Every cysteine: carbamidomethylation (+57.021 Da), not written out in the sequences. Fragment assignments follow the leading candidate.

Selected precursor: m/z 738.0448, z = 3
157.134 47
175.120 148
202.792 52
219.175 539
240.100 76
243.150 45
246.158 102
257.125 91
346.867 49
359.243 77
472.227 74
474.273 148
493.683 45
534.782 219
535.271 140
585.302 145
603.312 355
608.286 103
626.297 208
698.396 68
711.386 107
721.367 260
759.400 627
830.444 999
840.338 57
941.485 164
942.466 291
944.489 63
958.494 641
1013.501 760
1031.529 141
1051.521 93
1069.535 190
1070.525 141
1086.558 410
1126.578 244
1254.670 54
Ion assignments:
- 175.120: y_1 +R
- 246.158: y_2 +A
- 359.243: y_3 +L
- 474.273: y_4 +D
- 603.312: y_5 +E
- 759.400: y_6 +K[Formyl]
- 830.444: y_7 +A
- 958.494: y_8 +Q
- 1086.558: y_9 +Q
- 243.150: b_2 +NK
- 585.302: b_5 +LND
- 698.396: b_6 +L
- 942.466: b_8 +ED
- 1013.501: b_9 +A
- 1126.578: b_10 +L
- 941.485: y_8-NH3
- 1069.535: y_9-NH3
- 534.782: y_9-H2O²⁺
- 535.271: y_9-NH3²⁺
- 257.125: internal QQ
Putative peptide: NKLNDLEDALQQAK[Formyl]EDLAR
ID confidence: very likely, 90%
Elemental formula: C92H154N28O35 | Theoretical neutral mass: 2211.1131 Da | Precursor error: -0.3 ppm | Explained intensity: 74% | Bonds covered: 14 of 18 | Protein: Keratin, type II cytoskeletal 1 (KRT1, P04264) | Protein's organism: Homo sapiens | Neutral mass: 2211.113 Da | Order not fixed by the main ion series: N1-K2, L3-D5, E7-D8

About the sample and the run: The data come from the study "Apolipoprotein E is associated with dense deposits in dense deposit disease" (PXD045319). Source organism: Homo sapiens. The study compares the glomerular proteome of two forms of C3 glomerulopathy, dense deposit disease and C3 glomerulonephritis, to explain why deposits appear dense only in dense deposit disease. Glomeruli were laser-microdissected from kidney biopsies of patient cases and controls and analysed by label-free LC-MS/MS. Recorded for this sample: material: laser-microdissected glomeruli (FFPE kidney biopsy); clinical group: C3 glomerulonephritis. Digestion was done with trypsin.